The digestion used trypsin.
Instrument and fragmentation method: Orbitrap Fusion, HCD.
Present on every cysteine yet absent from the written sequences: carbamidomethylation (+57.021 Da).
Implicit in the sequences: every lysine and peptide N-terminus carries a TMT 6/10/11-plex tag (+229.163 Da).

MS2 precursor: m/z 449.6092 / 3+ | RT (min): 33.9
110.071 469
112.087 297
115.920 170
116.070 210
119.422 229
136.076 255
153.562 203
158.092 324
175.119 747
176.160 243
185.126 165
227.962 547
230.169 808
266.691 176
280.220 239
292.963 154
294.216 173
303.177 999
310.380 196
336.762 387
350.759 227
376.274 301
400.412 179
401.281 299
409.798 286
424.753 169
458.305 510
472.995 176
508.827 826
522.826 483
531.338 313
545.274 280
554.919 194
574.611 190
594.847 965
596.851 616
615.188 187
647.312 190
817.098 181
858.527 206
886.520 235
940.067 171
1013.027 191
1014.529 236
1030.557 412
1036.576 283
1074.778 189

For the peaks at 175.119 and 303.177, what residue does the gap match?
A residue mass of 128.059, that of glutamine (Q), matches the observed gap of 128.058.

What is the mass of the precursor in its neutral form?
Taking the proton mass 1.00728 off the m/z and then multiplying by 3 gives 1345.806 Da.

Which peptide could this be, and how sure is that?
KLTNEQR
Match probability: 99%

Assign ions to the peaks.
y_2 303.18
cleaved tag 230.17
y_1 175.12
b_4^2 458.31
b_5^2 522.83
y_1-NH3 158.09
b_3^2 401.28
immonium R-NH3 112.09
b_2^2 350.76
y_5 647.31
b_1^2 294.22

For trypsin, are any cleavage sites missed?
1, located after K1.